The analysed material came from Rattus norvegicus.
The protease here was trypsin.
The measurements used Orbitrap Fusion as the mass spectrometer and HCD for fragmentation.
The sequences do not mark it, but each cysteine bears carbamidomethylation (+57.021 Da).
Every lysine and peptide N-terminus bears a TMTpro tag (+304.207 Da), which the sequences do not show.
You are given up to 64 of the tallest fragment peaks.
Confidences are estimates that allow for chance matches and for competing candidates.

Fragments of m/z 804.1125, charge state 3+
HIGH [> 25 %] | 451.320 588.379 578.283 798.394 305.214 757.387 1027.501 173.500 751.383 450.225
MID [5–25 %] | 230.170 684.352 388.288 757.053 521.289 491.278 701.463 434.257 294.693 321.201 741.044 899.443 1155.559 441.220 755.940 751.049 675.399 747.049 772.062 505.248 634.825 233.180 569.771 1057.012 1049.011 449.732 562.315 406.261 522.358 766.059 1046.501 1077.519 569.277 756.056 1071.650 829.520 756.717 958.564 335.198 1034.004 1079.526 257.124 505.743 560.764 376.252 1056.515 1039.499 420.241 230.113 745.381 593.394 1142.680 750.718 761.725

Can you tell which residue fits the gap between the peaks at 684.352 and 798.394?
The step is 114.042; asparagine (N) has residue mass 114.043 and matches it.

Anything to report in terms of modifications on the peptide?
No, nothing to report.

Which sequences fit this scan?
ESYNTQQLALEQLHK (secure)

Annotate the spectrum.
y2++: 294.693
whole tag: 305.214
a1: 406.261
b1: 434.257
y1: 451.320
b2: 521.289
y2: 588.379
b3: 684.352
y3: 701.463
b4: 798.394
y4: 829.520
b5: 899.443
y5: 958.564
b6: 1027.501
y6: 1071.650
y7: 1142.680
b7: 1155.559

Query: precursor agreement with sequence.
With a calculated m/z of 804.1122, the error comes to +0.3 ppm.